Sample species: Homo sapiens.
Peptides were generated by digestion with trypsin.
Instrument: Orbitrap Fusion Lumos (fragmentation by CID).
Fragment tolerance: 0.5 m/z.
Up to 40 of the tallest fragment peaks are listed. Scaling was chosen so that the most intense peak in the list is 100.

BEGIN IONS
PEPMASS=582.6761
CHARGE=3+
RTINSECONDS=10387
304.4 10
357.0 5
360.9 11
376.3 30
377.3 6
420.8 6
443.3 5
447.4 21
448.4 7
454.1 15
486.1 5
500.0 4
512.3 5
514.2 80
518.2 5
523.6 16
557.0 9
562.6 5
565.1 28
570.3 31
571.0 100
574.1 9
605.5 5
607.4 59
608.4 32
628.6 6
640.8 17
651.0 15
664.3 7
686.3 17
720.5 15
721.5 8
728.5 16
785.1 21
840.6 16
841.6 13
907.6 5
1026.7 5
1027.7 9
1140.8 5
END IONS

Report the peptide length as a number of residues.
Residue count: 11.

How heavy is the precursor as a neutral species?
1745.006 Da = 3 × (m/z − 1.00728).

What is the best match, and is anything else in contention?
[+229.1629]-IAANLQWIC[+57.0215]AK[+229.1629]
Posterior probability: 0.99

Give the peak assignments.
m/z 376.3: y1
m/z 447.4: y2
m/z 607.4: y3
m/z 304.4: y3²⁺
m/z 720.5: y4
m/z 360.9: y4²⁺
m/z 454.1: y5²⁺
m/z 357.0: b5²⁺
m/z 840.6: b6
m/z 420.8: b6²⁺
m/z 1026.7: b7
m/z 514.2: b7²⁺
m/z 570.3: b8²⁺
m/z 686.3: b10²⁺
m/z 377.3: y1 M+1
m/z 448.4: y2 M+1
m/z 721.5: y4 M+1